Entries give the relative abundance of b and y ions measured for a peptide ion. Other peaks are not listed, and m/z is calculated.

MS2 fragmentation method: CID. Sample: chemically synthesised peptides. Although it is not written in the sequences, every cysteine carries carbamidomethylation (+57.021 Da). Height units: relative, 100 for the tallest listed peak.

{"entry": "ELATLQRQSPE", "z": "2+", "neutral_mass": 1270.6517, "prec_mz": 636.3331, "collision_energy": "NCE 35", "peak_list": [[243.134, 3, "b2"], [245.113, 64, "y2"], [308.656, 10, "y5^2"], [314.171, 3, "b3"], [332.145, 16, "y3"], [415.219, 3, "b4"], [429.227, 2, "y7^2"], [460.204, 5, "y4"], [470.764, 3, "b8^2"], [479.751, 8, "y8^2"], [514.280, 6, "b9^2"], [515.270, 17, "y9^2"], [528.303, 8, "b5"], [562.807, 14, "b10^2"], [571.812, 3, "y10^2"], [616.305, 25, "y5"], [656.361, 4, "b6"], [744.363, 29, "y6"], [812.462, 8, "b7"], [857.448, 16, "y7"], [940.521, 22, "b8"], [958.495, 16, "y8"], [1027.553, 100, "b9"], [1029.532, 10, "y9"]]}

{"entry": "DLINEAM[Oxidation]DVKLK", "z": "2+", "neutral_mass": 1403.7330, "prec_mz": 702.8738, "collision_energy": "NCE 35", "peak_list": [[229.118, 22, "b2"], [260.197, 11, "y2"], [342.202, 21, "b3"], [410.733, 2, "y7^2"], [532.276, 13, "y9^2"], [573.279, 1, "b10^2"], [585.288, 1, "b5"], [588.818, 100, "y10^2"], [602.387, 7, "y5"], [629.821, 2, "b11^2"], [645.360, 8, "y11^2"], [656.325, 1, "b6"], [749.423, 1, "y6"], [803.360, 1, "b7"], [918.387, 1, "b8"], [1063.545, 100, "y9"], [1145.551, 16, "b10"], [1176.629, 8, "y10"], [1258.635, 19, "b11"]]}

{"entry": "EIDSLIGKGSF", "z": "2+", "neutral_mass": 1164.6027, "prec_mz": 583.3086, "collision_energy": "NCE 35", "peak_list": [[166.086, 3, "y1"], [243.134, 4, "b2"], [253.118, 3, "y2"], [310.140, 4, "y3"], [358.161, 2, "b3"], [428.742, 2, "b8^2"], [438.235, 8, "y4"], [445.193, 4, "b4"], [462.245, 2, "y9^2"], [495.256, 100, "y5"], [500.769, 19, "b10^2"], [518.787, 2, "y10^2"], [558.277, 15, "b5"], [608.340, 55, "y6"], [671.361, 21, "b6"], [721.424, 8, "y7"], [728.383, 3, "b7"], [808.456, 7, "y8"], [856.477, 6, "b8"], [913.499, 3, "b9"], [923.483, 14, "y9"], [1000.531, 21, "b10"], [1036.567, 2, "y10"]]}

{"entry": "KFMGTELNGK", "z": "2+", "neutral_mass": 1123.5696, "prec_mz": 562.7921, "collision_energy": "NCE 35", "peak_list": [[204.134, 4, "y2"], [276.171, 10, "b2"], [283.144, 3, "b5^2"], [318.177, 6, "y3"], [331.179, 1, "y6^2"], [404.207, 1, "b7^2"], [407.211, 7, "b3"], [425.210, 2, "y8^2"], [431.261, 14, "y4"], [461.229, 3, "b8^2"], [464.233, 3, "b4"], [489.739, 6, "b9^2"], [498.745, 3, "y9^2"], [661.352, 8, "y6"], [694.323, 9, "b6"], [718.373, 43, "y7"], [807.407, 9, "b7"], [849.413, 77, "y8"], [921.450, 8, "b8"], [978.471, 11, "b9"], [996.482, 100, "y9"]]}

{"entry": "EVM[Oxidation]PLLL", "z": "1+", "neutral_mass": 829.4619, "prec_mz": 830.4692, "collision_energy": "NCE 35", "peak_list": [[358.270, 10, "y3"], [376.154, 4, "b3"], [455.323, 48, "y4"], [586.291, 9, "b5"], [602.358, 10, "y5"], [699.375, 100, "b6"]]}